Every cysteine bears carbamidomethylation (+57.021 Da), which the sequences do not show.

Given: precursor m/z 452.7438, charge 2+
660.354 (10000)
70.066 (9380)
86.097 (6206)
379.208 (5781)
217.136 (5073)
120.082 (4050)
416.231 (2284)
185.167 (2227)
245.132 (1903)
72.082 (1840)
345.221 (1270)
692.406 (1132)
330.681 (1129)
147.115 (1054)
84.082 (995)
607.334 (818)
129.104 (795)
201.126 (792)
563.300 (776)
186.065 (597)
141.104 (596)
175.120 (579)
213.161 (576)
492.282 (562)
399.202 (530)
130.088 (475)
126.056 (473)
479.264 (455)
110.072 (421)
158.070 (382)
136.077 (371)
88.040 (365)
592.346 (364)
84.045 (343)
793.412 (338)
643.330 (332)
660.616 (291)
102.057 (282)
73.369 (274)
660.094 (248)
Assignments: y1 175.12, y4 416.23, y5 563.30, y6 660.35, y6^2+ 330.68, y7^2+ 379.21, b2 245.13, y4-17 399.20, y6-17 643.33, a2 217.14, Imm-P 70.07, Imm-F 120.08
ID: FPPFPSGR - 0.99
Modified residues: none; Precursor mass error: +14.1 ppm; Matched intensity: 63%; Bonds covered: 5 of 7; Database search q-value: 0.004; From protein: Core histone macro-H2A.2 (MACROH2A2, Q9P0M6); Protein's organism: Homo sapiens; Cleavage: one end was not made by the enzyme

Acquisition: The specimen is from Homo sapiens. Sample details: strain: HK-2; material: cells; treatment: sodium oxalate. The digestion used trypsin. Instrument used: Q Exactive. Fragmentation used: HCD.